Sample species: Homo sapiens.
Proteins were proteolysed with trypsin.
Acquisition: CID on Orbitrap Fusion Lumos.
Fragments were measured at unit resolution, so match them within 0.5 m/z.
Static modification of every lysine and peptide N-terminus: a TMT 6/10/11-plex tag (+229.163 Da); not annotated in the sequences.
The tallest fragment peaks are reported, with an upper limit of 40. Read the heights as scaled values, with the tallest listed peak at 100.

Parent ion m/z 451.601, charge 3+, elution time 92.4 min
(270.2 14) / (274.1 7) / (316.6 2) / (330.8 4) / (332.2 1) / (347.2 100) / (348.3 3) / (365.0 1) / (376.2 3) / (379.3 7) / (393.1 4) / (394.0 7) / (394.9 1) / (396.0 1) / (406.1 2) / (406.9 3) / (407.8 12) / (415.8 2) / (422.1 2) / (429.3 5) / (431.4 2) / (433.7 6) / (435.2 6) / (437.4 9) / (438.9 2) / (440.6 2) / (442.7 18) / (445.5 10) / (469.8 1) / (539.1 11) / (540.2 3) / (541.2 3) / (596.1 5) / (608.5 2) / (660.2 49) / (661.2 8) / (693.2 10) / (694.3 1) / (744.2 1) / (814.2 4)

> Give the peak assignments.
| m/z | ion |
|---|---|
| 539.1 | y5 |
| 270.2 | y5 2+ |
| 596.1 | y6 |
| 693.2 | y7 |
| 347.2 | y7 2+ |
| 393.1 | b1 |
| 660.2 | b4 |
| 814.2 | b6 |
| 407.8 | b6 2+ |
| 422.1 | a2 |
| 445.5 | p-H2O 3+ |
| 540.2 | y5 iso1 |
| 661.2 | b4 iso1 |
| 694.3 | y7 iso1 |

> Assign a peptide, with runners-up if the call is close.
{"YGPLPGPAVPR": "secure"}